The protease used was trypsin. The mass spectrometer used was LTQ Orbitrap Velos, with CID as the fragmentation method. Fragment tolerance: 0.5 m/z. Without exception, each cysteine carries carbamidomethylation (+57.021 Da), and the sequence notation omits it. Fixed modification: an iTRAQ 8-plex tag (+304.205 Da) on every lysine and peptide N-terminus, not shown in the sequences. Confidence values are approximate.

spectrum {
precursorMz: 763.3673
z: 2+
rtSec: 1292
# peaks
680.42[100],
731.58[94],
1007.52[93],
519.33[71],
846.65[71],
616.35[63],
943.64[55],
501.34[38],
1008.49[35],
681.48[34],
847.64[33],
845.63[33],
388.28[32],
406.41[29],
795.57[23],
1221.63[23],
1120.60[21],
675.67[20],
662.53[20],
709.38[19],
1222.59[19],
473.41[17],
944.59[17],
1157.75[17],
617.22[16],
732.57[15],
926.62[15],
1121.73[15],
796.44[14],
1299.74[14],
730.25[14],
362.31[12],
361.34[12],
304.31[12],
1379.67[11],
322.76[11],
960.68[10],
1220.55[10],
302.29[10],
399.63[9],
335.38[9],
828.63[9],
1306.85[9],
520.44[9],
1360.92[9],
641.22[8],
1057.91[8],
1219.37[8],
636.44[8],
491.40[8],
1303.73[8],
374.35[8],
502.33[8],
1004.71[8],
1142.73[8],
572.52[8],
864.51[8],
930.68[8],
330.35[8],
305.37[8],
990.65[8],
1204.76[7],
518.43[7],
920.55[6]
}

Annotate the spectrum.
335.38 = y2 +CR; 680.42 = y5 +TPM(+15.99); 795.57 = y6 +D; 1007.52 = y8 +PD; 1120.60 = y9 +I; 406.41 = b1 +T; 519.33 = b2 +I; 616.35 = b3 +P; 731.58 = b4 +D; 846.65 = b5 +D; 828.63 = b5-H2O; 930.68 = b6-NH3; 491.40 = a2; 520.44 = b2 M+1; 617.22 = b3 M+1; 681.48 = y5 M+1; 732.57 = b4 M+1; 796.44 = y6 M+1; 847.64 = b5 M+1; 1008.49 = y8 M+1; 1121.73 = y9 M+1

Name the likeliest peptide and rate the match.
TIPDDTPM(+15.99)CR 99%